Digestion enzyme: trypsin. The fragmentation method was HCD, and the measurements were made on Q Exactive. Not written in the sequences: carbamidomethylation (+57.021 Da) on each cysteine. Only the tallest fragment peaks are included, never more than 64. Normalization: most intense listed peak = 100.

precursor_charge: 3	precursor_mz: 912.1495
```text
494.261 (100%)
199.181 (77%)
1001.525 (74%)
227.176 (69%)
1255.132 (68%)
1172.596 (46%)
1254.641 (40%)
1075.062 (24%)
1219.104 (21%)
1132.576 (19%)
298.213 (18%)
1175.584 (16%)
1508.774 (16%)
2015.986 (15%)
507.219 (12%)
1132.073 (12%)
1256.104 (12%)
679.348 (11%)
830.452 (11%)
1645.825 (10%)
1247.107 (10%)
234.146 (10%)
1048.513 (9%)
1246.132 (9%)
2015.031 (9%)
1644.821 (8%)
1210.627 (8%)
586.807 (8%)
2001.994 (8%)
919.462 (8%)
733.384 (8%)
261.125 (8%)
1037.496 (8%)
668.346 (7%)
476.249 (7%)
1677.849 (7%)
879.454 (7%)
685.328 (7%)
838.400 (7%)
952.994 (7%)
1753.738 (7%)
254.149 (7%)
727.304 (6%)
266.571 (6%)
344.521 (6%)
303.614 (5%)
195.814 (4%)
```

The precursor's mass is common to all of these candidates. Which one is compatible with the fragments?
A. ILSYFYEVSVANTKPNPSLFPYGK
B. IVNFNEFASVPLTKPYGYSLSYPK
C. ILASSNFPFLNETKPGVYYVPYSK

C, i.e. ILASSNFPFLNETKPGVYYVPYSK.

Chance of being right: 0.90
Peak assignments:
234.146  y2
494.261  y4
919.462  y7
1172.596  y10
586.807  y10++
1644.821  y14
879.454  y15++
952.994  y16++
2001.994  y17
1001.525  y17++
1075.062  y18++
1132.073  y19++
1175.584  y20++
1219.104  y21++
1254.641  y22++
227.176  b2
298.213  b3
733.384  b7
830.452  b8
476.249  y4-H2O
1246.132  y22-NH3++
199.181  a2
254.149  internal-PGV
261.125  internal-PY
679.348  internal-PGVYYV
1132.576  y19++ 13C
1645.825  y14 13C